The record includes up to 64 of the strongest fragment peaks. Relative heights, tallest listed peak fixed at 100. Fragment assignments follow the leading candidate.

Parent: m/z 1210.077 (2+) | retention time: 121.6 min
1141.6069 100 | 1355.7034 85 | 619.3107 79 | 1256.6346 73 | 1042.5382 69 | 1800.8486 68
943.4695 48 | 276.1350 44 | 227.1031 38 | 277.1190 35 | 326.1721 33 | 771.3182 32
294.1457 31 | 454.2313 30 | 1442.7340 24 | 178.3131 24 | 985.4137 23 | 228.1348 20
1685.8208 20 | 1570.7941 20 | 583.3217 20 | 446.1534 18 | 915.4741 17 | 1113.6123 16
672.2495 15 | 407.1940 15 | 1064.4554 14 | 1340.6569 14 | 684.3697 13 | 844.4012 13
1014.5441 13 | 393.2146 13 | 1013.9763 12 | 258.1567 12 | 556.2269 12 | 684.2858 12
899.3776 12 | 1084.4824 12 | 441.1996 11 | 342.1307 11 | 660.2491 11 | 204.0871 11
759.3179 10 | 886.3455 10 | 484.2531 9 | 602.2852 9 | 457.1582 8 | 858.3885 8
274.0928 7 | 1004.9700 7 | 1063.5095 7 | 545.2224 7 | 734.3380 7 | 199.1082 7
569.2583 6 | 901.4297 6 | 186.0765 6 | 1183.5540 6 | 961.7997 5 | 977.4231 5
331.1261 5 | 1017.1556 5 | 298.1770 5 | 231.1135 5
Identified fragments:
ion	m/z
y2	294.1457
y3	393.2146
y5	619.3107
y6	734.3380
y8	977.4231
y9	1064.4554
b2	258.1567
b4	484.2531
b5	583.3217
b6	684.3697
b7	844.4012
b8	943.4695
b9	1042.5382
b10	1141.6069
b11	1256.6346
b12	1355.7034
b13	1442.7340
b14	1570.7941
b15	1685.8208
b16	1800.8486
b18²⁺	1013.9763
b19²⁺	1063.5095
y2-H2O	276.1350
y2-NH3	277.1190
y5-NH3	602.2852
b18-H2O²⁺	1004.9700
a8	915.4741
a9	1014.5441
a10	1113.6123
int(TP)	199.1082
int(PE)	227.1031
int(VQ)	228.1348
int(PEV)	326.1721
int(SQD)	331.1261
int(DPE)	342.1307
int(DPEV)	441.1996
int(SQDD)	446.1534
int(PEVQ)	454.2313
int(DDPE)	457.1582
Candidate peptides:
- RTPEVTC(cam)VVVDVSQDDPEVQF, 0.99
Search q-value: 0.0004 | Observed mass: 2418.139 Da

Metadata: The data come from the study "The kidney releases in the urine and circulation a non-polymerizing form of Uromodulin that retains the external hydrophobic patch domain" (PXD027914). Sample organism: Homo sapiens. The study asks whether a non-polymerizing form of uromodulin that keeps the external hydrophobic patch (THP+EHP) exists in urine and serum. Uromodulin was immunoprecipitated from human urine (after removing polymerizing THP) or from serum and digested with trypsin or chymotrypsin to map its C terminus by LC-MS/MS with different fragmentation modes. The protein sample was treated with chymotrypsin for digestion. Frag. method: HCD.